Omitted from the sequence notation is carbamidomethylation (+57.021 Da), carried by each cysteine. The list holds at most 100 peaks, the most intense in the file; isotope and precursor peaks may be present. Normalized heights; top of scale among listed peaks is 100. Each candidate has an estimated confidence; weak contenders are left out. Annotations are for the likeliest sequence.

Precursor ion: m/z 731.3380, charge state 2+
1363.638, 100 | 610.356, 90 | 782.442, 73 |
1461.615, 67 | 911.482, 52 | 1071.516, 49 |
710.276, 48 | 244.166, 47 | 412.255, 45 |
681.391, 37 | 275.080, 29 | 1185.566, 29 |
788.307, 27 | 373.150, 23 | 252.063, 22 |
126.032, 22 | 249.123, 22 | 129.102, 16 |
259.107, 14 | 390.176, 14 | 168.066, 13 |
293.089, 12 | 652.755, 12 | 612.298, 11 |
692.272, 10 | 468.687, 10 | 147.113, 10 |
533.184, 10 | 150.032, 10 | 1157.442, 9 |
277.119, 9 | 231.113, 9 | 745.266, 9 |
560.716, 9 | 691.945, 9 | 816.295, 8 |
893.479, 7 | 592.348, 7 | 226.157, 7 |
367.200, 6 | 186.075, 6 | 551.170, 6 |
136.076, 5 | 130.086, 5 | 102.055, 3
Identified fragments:
mz,ion
102.06,a1
129.10,y1-H2O
130.09,y1-NH3
147.11,y1
226.16,y2-H2O
244.17,y2
249.12,a2
259.11,b2-H2O
275.08,internal NC
277.12,b2
367.20,internal APTP
373.15,b3-H2O
412.26,y4
533.18,b4-H2O
592.35,y6-H2O
610.36,y6
681.39,y7
782.44,y8
893.48,y9-H2O
911.48,y9
1071.52,y10
1185.57,y11
Sequences that fit:
1. EFNCETAPTPAPK	99%
PTMs: only the fixed ones | Elemental formula: C63H96N16O22S | Theoretical neutral mass: 1460.6606 Da | Explained intensity: 57% | Species: Exaiptasia diaphana

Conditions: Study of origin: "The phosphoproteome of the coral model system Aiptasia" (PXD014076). Origin (species): Exaiptasia diaphana. Peptides were generated by digestion with trypsin. Where isotope peaks gave a fragment's charge, it was converted to its singly charged m/z.